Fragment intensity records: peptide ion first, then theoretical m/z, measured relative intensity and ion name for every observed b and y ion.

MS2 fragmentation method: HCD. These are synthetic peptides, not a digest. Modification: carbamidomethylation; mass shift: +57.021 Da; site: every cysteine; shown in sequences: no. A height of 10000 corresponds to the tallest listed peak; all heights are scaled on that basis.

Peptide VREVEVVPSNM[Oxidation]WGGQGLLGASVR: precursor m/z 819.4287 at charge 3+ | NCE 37
```
175.1190, 2042 (y(1))
256.1768, 385 (b(2))
274.1874, 578 (y(2))
356.7030, 92 (b(6)^2)
361.2194, 1500 (y(3))
385.2194, 566 (b(3))
432.2565, 621 (y(4))
484.2878, 338 (b(4))
489.2780, 4363 (y(5))
602.3621, 3442 (y(6))
613.3304, 5063 (b(5))
628.8188, 266 (b(11)^2)
712.3988, 6318 (b(6))
715.4461, 913 (y(7))
772.4676, 4761 (y(8))
774.8830, 81 (y(15)^2)
811.4672, 10000 (b(7))
823.4094, 403 (y(16)^2)
871.4200, 90 (b(16)^2)
900.5261, 906 (y(9))
908.5200, 91 (b(8))
957.5476, 2756 (y(10))
995.5520, 490 (b(9))
1014.5691, 6924 (y(11))
1109.5950, 1436 (b(10))
1200.6484, 2781 (y(12))
1256.6304, 640 (b(11))
1548.7588, 105 (y(15))
1645.8115, 76 (y(16))
```

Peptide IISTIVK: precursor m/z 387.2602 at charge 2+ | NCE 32
```
147.1128, 3232 (y(1))
227.1754, 1334 (b(2))
246.1812, 6245 (y(2))
314.2074, 294 (b(3))
359.2653, 1515 (y(3))
415.2551, 696 (b(4))
460.3130, 1128 (y(4))
547.3450, 10000 (y(5))
660.4291, 4548 (y(6))
```

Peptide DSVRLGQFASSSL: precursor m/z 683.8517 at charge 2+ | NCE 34
```
132.1019, 3123 (y(1))
203.0663, 809 (b(2))
219.1339, 9312 (y(2))
306.1660, 997 (y(3))
378.7036, 1923 (b(7)^2)
393.1980, 581 (y(4))
452.2378, 2915 (b(8)^2)
458.2358, 2612 (b(4))
464.2351, 275 (y(5))
487.7563, 1213 (b(9)^2)
531.2723, 640 (b(10)^2)
571.3198, 1218 (b(5))
574.7884, 172 (b(11)^2)
611.3035, 290 (y(6))
626.3383, 387 (y(12)^2)
628.3413, 1486 (b(6))
756.3999, 10000 (b(7))
903.4683, 6646 (b(8))
974.5054, 6118 (b(9))
1061.5375, 3853 (b(10))
1065.5687, 652 (y(10))
1148.5695, 2075 (b(11))
1164.6372, 229 (y(11))
1235.6014, 502 (b(12))
```

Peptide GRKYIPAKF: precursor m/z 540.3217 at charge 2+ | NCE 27
```
166.0863, 584 (y(1))
294.1812, 1578 (y(2))
358.2161, 551 (b(6)^2)
393.7347, 789 (b(7)^2)
457.7822, 10000 (b(8)^2)
462.2711, 1317 (y(4))
618.3722, 3696 (b(5))
715.4250, 547 (b(6))
786.4621, 4778 (b(7))
```

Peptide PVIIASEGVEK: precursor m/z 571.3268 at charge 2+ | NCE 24
```
147.1128, 864 (y(1))
197.1284, 9229 (b(2))
276.1554, 409 (y(2))
310.2125, 5713 (b(3))
375.2238, 115 (y(3))
423.2966, 1660 (b(4))
432.2453, 521 (y(4))
473.2662, 390 (y(9)^2)
494.3337, 920 (b(5))
561.2878, 310 (y(5))
581.3657, 145 (b(6))
648.3199, 2188 (y(6))
710.4083, 140 (b(7))
719.3570, 5215 (y(7))
767.4298, 164 (b(8))
832.4411, 6128 (y(8))
866.4982, 158 (b(9))
945.5251, 10000 (y(9))
1044.5935, 1180 (y(10))
```

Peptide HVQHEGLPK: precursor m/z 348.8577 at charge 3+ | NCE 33
```
147.1128, 3018 (y(1))
237.1346, 3159 (b(2))
244.1656, 5728 (y(2))
251.6297, 1713 (b(4)^2)
316.1510, 2717 (b(5)^2)
344.6617, 10000 (b(6)^2)
365.1932, 1091 (b(3))
414.2711, 954 (y(4))
502.2521, 1864 (b(4))
688.3162, 1674 (b(6))
```

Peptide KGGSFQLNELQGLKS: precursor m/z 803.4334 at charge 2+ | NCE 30
```
186.1237, 1902 (b(2))
234.1448, 10000 (y(2))
404.2504, 4662 (y(4))
481.2405, 2536 (b(9)^2)
532.3090, 2073 (y(5))
605.3042, 3054 (b(6))
630.3226, 5196 (b(12)^2)
645.3930, 1923 (y(6))
718.3882, 2368 (b(7))
832.4312, 2445 (b(8))
888.4785, 3159 (y(8))
961.4738, 2959 (b(9))
1001.5626, 3251 (y(9))
1074.5579, 6684 (b(10))
1129.6212, 3145 (y(10))
1202.6165, 4006 (b(11))
1259.6378, 4566 (b(12))
1372.7219, 8597 (b(13))
1477.7645, 2117 (y(14))
```

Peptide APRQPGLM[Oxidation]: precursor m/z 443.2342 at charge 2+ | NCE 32
```
166.0532, 10000 (y(1))
169.0972, 1575 (b(2))
227.1321, 180 (b(4)^2)
275.6584, 116 (b(5)^2)
279.1373, 1121 (y(2))
304.1692, 933 (b(6)^2)
325.1983, 1753 (b(3))
336.1588, 186 (y(3))
359.1892, 1401 (y(6)^2)
360.7112, 345 (b(7)^2)
407.7156, 926 (y(7)^2)
433.2115, 1069 (y(4))
453.2568, 2155 (b(4))
550.3096, 141 (b(5))
607.3311, 4707 (b(6))
717.3712, 4033 (y(6))
720.4152, 5234 (b(7))
814.4240, 601 (y(7))
```

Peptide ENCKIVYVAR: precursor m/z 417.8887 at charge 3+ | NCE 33
```
173.1159, 105 (y(3)^2)
175.1190, 3784 (y(1))
244.0928, 115 (b(2))
246.1561, 2920 (y(2))
254.6475, 216 (y(4)^2)
345.2245, 4973 (y(3))
404.1234, 278 (b(3))
424.7713, 76 (y(7)^2)
504.7866, 199 (y(8)^2)
508.2878, 10000 (y(4))
532.2184, 239 (b(4))
607.3562, 2964 (y(5))
645.3025, 742 (b(5))
720.4403, 1088 (y(6))
744.3709, 181 (b(6))
848.5353, 172 (y(7))
```

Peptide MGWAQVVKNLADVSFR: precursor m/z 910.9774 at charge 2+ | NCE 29
```
375.1485, 2917 (b(3))
409.2194, 2712 (y(3))
446.1856, 1714 (b(4))
508.2878, 8687 (y(4))
574.2442, 2793 (b(5))
623.3148, 966 (y(5))
673.3126, 2651 (b(6))
688.3882, 856 (y(12)^2)
694.3519, 2615 (y(6))
723.9068, 3403 (y(13)^2)
772.3810, 1478 (b(7))
807.4359, 886 (y(7))
921.4789, 5879 (y(8))
1049.5739, 9858 (y(9))
1148.6422, 10000 (y(10))
1247.7107, 5562 (y(11))
```

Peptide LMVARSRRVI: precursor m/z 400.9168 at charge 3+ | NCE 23
```
132.1019, 4275 (y(1))
245.1318, 1896 (b(2))
478.8092, 9263 (y(8)^2)
543.3726, 1781 (y(4))
544.3295, 10000 (y(9)^2)
```